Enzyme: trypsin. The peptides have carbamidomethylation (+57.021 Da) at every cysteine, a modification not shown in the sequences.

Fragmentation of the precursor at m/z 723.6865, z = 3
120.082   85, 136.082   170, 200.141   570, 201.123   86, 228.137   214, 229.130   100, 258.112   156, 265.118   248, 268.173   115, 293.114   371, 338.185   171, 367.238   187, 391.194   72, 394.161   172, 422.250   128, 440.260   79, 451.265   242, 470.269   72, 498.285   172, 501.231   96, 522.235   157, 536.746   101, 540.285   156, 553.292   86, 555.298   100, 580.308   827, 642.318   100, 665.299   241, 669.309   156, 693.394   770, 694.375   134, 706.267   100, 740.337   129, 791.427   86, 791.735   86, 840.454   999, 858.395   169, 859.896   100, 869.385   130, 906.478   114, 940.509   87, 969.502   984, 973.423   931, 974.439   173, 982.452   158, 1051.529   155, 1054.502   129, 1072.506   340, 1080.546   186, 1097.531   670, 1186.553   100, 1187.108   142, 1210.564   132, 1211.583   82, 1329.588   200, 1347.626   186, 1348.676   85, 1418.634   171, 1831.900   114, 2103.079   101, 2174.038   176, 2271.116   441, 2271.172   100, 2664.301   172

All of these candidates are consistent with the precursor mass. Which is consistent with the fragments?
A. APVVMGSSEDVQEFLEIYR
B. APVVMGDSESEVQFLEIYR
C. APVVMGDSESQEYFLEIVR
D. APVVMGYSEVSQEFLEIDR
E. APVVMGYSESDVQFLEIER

The answer is A, APVVMGSSEDVQEFLEIYR. Totals of matched b and y ions: 17 for A, 13 for B, 7 for C, 4 for D and 4 for E.

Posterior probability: 0.98
Marked peaks: 338.185: y2, 451.265: y3, 580.308: y4, 693.394: y5, 840.454: y6, 969.502: y7, 1097.531: y8, 268.173: b3, 367.238: b4, 498.285: b5, 555.298: b6, 642.318: b7, 858.395: b9, 973.423: b10, 1072.506: b11, 1329.588: b13, 1831.900: b17, 1080.546: y8-17, 540.285: y8-18^2+, 1054.502: b11-18, 200.141: internal VQ-28, 228.137: internal VQ, 258.112: internal QE, 120.082: imm. F, 974.439: b10 13C